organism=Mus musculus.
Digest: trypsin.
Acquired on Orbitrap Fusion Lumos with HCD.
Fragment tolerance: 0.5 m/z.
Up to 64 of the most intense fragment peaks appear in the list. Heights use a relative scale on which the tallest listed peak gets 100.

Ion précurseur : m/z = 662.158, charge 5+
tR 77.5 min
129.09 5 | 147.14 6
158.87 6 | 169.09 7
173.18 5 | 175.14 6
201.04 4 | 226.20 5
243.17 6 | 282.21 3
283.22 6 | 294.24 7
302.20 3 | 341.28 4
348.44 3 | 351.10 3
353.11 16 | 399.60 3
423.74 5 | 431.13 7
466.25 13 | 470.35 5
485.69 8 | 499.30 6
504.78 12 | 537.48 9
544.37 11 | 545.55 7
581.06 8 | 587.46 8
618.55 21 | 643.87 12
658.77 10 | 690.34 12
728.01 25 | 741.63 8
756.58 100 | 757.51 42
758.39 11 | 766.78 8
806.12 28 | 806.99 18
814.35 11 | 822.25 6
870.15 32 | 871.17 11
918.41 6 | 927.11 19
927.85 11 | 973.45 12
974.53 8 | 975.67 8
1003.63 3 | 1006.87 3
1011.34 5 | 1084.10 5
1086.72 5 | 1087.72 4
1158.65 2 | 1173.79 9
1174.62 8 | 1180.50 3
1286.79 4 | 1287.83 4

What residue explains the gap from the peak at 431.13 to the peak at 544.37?
The two peaks differ by 113.24; this matches leucine or isoleucine (L/I), residue mass 113.08.

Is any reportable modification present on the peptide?
Negative.

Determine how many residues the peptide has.
28 residues in total.

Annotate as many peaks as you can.
| m/z | ion |
|---|---|
| 129.09 | y1-H2O+ |
| 147.14 | y1+ |
| 431.13 | y3+ |
| 544.37 | y4+ |
| 587.46 | y10++ |
| 618.55 | b15+++ |
| 643.87 | y11++ |
| 658.77 | parent-H2O^5 |
| 728.01 | y13++ |
| 756.58 | b12++ |
| 806.12 | b13++ |
| 870.15 | b14++ |
| 927.11 | b15++ |
| 973.45 | y8+ |
| 974.53 | y8+ isotope |
| 1011.34 | b17++ |
| 1086.72 | y9+ |
| 1087.72 | y9+ isotope |
| 1173.79 | y10+ |
| 1174.62 | y10+ isotope |
| 1286.79 | y11+ |
| 1287.83 | y11+ isotope |

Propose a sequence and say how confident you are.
{"HRELYLRVELSDVQNPAISITDNVLHFK": 0.99}

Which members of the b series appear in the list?
b12, b13, b14, b15 and b17.